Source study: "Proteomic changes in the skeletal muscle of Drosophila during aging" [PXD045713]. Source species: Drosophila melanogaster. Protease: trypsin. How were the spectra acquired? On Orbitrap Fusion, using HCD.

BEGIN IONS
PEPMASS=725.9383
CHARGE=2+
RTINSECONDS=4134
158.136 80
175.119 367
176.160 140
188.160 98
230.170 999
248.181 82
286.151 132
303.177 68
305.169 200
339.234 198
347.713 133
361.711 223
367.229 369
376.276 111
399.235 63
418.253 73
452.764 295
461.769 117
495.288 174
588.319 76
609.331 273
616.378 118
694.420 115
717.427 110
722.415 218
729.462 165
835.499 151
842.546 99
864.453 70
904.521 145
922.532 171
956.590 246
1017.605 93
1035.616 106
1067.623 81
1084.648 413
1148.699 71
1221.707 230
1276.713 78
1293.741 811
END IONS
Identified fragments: [(175.12, "y1"), (303.18, "y2"), (616.38, "y5"), (729.46, "y6"), (842.55, "y7"), (956.59, "y8"), (1084.65, "y9"), (367.23, "b1"), (495.29, "b2"), (609.33, "b3"), (722.42, "b4"), (835.50, "b5"), (418.25, "b5²⁺"), (922.53, "b6"), (461.77, "b6²⁺"), (1035.62, "b7"), (1148.70, "b8"), (286.15, "y2-NH3"), (399.24, "y3-NH3"), (1067.62, "y9-NH3"), (904.52, "b6-H2O"), (452.76, "b6-H2O²⁺"), (1017.61, "b7-H2O"), (339.23, "a1"), (694.42, "a4"), (717.43, "precursor-NH3²⁺"), (230.17, "intact tag")]
Matches:
#1 [TMT6plex]-HQNILSLLQR | confident
PTMs: a TMT 6/10/11-plex tag on the N-terminus | Share of listed intensity explained: 70% | Cleavages seen: 9 of 9 | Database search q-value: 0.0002 | Species: Drosophila melanogaster | Observed mass: 1449.862 Da | Residues whose order the peaks leave open: none